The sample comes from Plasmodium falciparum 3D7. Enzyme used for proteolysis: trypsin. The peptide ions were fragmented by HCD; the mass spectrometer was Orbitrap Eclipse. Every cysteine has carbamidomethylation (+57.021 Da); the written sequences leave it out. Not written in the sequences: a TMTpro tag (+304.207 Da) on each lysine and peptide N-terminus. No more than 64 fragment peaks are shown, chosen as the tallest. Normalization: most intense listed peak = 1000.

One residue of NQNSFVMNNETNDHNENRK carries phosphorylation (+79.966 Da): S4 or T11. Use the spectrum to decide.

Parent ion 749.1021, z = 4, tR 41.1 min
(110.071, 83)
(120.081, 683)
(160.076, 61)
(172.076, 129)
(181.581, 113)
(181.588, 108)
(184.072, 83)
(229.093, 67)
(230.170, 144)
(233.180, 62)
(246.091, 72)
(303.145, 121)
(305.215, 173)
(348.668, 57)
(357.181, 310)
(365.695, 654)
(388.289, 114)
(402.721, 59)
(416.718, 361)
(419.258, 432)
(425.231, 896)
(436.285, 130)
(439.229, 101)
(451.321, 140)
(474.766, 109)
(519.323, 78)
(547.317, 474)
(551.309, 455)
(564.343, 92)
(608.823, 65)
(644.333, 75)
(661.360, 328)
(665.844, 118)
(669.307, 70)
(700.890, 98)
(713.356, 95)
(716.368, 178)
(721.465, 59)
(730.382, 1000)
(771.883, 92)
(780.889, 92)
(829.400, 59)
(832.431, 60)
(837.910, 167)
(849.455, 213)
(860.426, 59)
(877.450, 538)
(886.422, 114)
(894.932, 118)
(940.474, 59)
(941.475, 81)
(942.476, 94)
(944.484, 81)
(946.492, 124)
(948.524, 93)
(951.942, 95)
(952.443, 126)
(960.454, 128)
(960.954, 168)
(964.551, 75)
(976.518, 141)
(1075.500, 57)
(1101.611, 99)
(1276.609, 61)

S4 fits y9++ at 716.368, y11++ at 837.910 and y13++ at 960.454; the alternative, T11, fails to. NQNS[+79.9663]FVMNNETNDHNENRK, with S4 as the site.

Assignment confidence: secure, 99%
Ion assignments: 451.321 y1, 721.465 y3, 964.551 y5, 1101.611 y6, 551.309 y6++, 608.823 y7++, 665.844 y8++, 716.368 y9++, 780.889 y10++, 837.910 y11++, 894.932 y12++, 960.454 y13++, 419.258 b1, 547.317 b2, 661.360 b3, 771.883 y10-H2O++, 829.400 y11-NH3++, 886.422 y12-NH3++, 951.942 y13-NH3++, 644.333 b3-NH3, 730.382 b4-H3PO4, 877.450 b5-H3PO4, 976.518 b6-H3PO4, 519.323 a2, 229.093 int(NN), 246.091 int(MN), 110.071 imm. H, 120.081 imm. F, 305.215 whole tag, 952.443 y13-NH3++ isotope, 960.954 y13++ isotope